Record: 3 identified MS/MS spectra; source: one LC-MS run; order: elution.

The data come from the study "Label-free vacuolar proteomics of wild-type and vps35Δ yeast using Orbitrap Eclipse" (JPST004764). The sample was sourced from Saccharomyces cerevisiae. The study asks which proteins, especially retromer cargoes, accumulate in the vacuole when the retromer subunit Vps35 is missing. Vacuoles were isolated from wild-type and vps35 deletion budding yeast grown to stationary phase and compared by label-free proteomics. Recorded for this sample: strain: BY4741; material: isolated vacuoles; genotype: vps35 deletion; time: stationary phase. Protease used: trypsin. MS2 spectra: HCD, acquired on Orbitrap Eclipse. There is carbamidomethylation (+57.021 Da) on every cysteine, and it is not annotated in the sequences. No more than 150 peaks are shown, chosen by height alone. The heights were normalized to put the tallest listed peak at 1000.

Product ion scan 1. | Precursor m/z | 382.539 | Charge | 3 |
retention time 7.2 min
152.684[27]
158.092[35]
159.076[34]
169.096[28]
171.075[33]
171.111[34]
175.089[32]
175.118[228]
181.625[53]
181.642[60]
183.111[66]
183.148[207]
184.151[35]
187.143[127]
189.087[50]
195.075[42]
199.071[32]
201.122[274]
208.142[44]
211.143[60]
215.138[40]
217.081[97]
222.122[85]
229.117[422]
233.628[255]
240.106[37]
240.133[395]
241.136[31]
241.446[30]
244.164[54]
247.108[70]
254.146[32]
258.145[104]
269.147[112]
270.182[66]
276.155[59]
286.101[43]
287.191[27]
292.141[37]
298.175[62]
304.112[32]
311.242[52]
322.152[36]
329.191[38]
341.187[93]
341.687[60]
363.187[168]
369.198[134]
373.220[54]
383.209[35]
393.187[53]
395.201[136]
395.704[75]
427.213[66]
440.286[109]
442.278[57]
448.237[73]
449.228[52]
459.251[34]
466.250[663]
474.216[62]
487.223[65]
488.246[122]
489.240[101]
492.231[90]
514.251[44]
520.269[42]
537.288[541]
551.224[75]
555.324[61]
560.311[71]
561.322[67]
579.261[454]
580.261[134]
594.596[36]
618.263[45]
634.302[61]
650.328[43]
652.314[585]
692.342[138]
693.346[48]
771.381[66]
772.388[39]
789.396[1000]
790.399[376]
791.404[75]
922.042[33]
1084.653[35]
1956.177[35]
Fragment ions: 276.155 y2 +EK, 363.187 y3 +S, 492.231 y4 +E, 579.261 y5 +S, 692.342 y6 +I, 789.396 y7 +P, 395.201 y7++, 459.251 y8++ +K, 229.117 b2 +VE, 258.145 y2-H2O, 474.216 y4-H2O, 771.381 y7-H2O, 427.213 b8-NH3++, 201.122 a2, 286.101 int(SES-H2O), 298.175 int(PIS), 304.112 int(SES), 514.251 int(PISES), 395.704 y7++ isotope, 580.261 y5 isotope, 693.346 y6 isotope, 772.388 y7-H2O isotope, 790.399 y7 isotope, 791.404 y7 2nd isotope
Peptide matches:
  VEKPISESEK (confidence 99%)

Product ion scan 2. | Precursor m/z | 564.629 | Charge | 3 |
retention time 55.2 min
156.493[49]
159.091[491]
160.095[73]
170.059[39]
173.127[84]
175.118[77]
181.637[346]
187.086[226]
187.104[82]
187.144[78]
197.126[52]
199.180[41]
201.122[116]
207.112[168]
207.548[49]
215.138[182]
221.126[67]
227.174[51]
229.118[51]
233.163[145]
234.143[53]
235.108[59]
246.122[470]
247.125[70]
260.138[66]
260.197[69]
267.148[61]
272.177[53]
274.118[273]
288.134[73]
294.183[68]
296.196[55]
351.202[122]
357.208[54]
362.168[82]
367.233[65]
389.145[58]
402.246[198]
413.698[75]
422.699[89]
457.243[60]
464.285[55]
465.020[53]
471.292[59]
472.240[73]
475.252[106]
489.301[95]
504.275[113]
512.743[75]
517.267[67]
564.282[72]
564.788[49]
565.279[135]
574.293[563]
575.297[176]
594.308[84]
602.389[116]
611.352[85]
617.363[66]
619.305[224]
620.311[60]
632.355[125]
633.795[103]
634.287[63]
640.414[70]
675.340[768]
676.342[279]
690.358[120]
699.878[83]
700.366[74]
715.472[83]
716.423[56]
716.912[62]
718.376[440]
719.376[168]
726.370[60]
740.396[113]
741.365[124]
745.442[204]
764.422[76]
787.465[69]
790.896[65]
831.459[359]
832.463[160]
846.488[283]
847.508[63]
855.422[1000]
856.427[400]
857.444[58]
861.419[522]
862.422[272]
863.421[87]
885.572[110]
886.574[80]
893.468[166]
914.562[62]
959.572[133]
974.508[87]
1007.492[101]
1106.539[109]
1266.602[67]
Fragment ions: 175.118 y1 +R, 402.246 y3 +NI, 517.267 y4 +D, 574.293 y5 +G, 675.340 y6 +T, 861.419 y7 +W, 974.508 y8 +I, 357.208 b3 +DKI, 472.240 b4 +D, 619.305 b5 +F, 718.376 b6 +V, 831.459 b7 +I, 422.699 y7-NH3++, 700.366 b6-H2O, 362.168 int(DFV), 475.252 int(IDFV), 159.091 W immonium, 160.095 W immonium isotope, 575.297 y5 isotope, 620.311 b5 isotope, 676.342 y6 isotope, 719.376 b6 isotope, 832.463 b7 isotope, 862.422 y7 isotope, 863.421 y7 2nd isotope
Peptide matches:
  DKIDFVIWTGDNIR (confidence 99%)

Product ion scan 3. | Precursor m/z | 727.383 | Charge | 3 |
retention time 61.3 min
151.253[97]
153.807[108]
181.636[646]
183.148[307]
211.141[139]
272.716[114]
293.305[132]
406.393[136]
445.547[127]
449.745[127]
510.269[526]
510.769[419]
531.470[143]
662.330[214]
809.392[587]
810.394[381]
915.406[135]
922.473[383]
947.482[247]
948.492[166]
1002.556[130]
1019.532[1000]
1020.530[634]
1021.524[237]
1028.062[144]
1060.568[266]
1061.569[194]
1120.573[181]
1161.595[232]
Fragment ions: 662.330 y5, 809.392 y6 +F, 922.473 y7 +L, 1019.532 y8 +P, 510.269 y8++, 1120.573 y9 +T, 947.482 b8, 1060.568 b9 +L, 1161.595 b10 +T, 510.769 y8++ isotope, 810.394 y6 isotope, 948.492 b8 isotope, 1020.530 y8 isotope, 1061.569 b9 isotope
Peptide matches:
  IKFDLNTDLTPLFNWNTK (confidence 90%)